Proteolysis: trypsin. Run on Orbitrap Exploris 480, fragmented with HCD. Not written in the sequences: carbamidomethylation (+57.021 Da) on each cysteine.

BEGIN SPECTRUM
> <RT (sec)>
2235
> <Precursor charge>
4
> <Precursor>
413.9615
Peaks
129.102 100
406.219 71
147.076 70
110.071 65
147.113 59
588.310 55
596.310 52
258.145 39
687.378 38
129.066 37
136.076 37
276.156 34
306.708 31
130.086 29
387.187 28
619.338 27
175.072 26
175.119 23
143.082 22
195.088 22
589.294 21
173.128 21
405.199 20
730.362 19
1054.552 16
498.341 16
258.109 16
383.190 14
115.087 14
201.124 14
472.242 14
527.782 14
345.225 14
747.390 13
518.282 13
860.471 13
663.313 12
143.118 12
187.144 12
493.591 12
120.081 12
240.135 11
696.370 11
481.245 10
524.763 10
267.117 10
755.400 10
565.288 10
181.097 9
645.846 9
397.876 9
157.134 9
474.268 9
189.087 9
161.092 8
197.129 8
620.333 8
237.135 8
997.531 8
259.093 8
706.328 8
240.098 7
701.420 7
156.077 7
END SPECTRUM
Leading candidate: SSSTVHGHLQTIEEK
Certainty: confident
Lower-ranked matches: none close
PTMs: none | Monoisotopic mass: 1651.8166 Da | Mass error: +0.2 ppm | Share of listed intensity explained: 55% | Backbone bonds with an ion: 12 of 14 | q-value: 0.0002 | Peptide ends: one end was not made by the enzyme
Interpreted peaks: 147.113 y1 | 276.156 y2 | 405.199 y3 | 518.282 y4 | 747.390 y6 | 860.471 y7 | 997.531 y8 | 1054.552 y9 | 527.782 y9++ | 596.310 y10++ | 397.876 y10+++ | 645.846 y11++ | 696.370 y12++ | 493.591 y13+++ | 175.072 b2 | 129.102 y1-H2O | 130.086 y1-NH3 | 258.145 y2-H2O | 387.187 y3-H2O | 730.362 y6-NH3 | 147.076 a2 | 161.092 int(ST-CO) | 173.128 int(TV-CO) | 189.087 int(ST) | 195.088 int(HG) | 201.124 int(TV) | 237.135 int(VH) | 259.093 int(EE) | 472.242 int(QTIE) | 110.071 imm H